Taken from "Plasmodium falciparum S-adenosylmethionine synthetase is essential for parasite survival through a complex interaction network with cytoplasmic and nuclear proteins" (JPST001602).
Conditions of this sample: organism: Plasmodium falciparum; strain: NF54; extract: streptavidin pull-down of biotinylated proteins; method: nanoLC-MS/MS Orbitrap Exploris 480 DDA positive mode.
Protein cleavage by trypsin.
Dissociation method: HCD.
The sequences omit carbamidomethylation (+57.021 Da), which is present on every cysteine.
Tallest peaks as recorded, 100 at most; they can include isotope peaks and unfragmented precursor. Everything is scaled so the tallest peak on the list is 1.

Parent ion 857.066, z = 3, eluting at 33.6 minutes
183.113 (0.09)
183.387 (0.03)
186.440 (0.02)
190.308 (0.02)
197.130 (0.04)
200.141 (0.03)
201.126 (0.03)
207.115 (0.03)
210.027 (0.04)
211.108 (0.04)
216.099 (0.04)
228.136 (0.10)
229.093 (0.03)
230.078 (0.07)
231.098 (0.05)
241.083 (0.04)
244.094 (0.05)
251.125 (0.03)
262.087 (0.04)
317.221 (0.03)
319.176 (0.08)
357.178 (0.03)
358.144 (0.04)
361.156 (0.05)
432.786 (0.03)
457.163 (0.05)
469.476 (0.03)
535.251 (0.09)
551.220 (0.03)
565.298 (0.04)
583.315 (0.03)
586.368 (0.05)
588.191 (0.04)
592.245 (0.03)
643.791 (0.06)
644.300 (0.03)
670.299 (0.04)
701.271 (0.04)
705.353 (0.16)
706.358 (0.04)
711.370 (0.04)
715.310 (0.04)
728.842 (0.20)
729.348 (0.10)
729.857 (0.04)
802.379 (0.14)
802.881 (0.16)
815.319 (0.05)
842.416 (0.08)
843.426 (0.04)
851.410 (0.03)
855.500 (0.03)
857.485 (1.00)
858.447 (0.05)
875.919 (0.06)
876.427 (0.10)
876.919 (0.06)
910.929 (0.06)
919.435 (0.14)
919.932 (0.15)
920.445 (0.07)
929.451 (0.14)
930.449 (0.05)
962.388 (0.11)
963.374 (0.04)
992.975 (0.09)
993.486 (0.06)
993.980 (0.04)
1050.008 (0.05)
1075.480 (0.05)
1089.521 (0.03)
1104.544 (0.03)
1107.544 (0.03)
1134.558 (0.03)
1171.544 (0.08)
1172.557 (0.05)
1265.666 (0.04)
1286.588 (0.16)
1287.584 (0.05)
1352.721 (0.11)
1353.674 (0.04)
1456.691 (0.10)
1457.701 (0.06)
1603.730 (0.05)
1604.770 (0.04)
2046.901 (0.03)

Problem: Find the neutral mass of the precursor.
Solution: 2568.176 Da, from (m/z − 1.00728) × 3.

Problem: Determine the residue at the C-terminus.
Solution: R, that is, arginine.

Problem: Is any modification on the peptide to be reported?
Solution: The answer is no.

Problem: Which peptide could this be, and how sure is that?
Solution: LNENNFSFFGIDNQSHGLSEGSR
Estimated probability: 99%
Other contenders: none close

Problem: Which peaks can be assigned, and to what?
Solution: LS-H2O internal = 183.11 | a2 = 200.14 | LS internal = 201.13 | b2-NH3 = 211.11 | y4-NH3^2 = 216.10 | b2 = 228.14 | NN internal = 229.09 | DN internal = 230.08 | NE internal = 244.09 | y3 = 319.18 | b3 = 357.18 | y5 = 535.25 | y12^2 = 643.79 | y7 = 705.35 | y7 isotope = 706.36 | b6-NH3 = 715.31 | y14^2 = 728.84 | y14^2 isotope = 729.35 | y15^2 = 802.38 | y15^2 isotope = 802.88 | y8 = 842.42 | y8 isotope = 843.43 | y16^2 = 875.92 | y16^2 isotope = 876.43 | y17-NH3^2 = 910.93 | y17^2 = 919.44 | y17^2 isotope = 919.93 | y9 = 929.45 | y9 isotope = 930.45 | y18^2 = 992.98 | y19^2 = 1050.01 | y11 = 1171.54 | y11 isotope = 1172.56 | y12 = 1286.59 | y12 isotope = 1287.58 | y14 = 1456.69 | y14 isotope = 1457.70 | y15 = 1603.73

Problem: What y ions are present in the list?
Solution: y3, y5, y7, y8, y9, y11, y12, y14, y15, y16, y17, y18 and y19.

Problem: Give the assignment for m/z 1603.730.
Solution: The ion at m/z 1603.730 is y15, corresponding to the last 15 residues (FGIDNQSHGLSEGSR), charge 1+.